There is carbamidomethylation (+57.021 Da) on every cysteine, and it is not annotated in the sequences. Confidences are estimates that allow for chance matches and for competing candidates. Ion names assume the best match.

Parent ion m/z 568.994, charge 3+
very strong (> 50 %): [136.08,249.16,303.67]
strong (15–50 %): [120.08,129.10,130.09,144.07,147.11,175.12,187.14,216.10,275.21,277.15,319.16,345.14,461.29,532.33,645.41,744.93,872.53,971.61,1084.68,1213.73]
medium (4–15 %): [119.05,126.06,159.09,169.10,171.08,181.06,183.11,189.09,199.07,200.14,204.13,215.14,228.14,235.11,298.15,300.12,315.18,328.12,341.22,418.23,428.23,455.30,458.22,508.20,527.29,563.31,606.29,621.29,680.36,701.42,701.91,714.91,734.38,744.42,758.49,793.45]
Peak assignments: 147.11 [y1], 275.21 [y2], 461.29 [y3], 532.33 [y4], 645.41 [y5], 758.49 [y6], 872.53 [y7], 971.61 [y8], 1084.68 [y9], 1213.73 [y10], 714.91 [y12^2], 277.15 [b2], 621.29 [b5], 734.38 [b6], 129.10 [y1-H2O], 130.09 [y1-NH3], 249.16 [a2], 563.31 [precursor-NH3^3], 200.14 [int NL-CO], 216.10 [int SQ], 228.14 [int NL], 315.18 [int WK], 341.22 [int NLL], 345.14 [int SQE], 458.22 [int SQEI], 508.20 [int YSQE], 136.08 [Y immonium], 159.09 [W immonium]
Interpretation: IYSQEIVNLLAWKK - confident
Modifications: none; Bond coverage: 11 of 13; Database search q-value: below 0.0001; Order not fixed by the main ion series: I1-Y2, S3-Q4

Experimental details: The biological material was derived from Streptococcus mutans serotype C. Sample conditions: material: cytoplasmic membrane; medium: Terleckyj defined medium; genotype: wild type. Digestion protease: trypsin. Spectrometer: Q Exactive HF.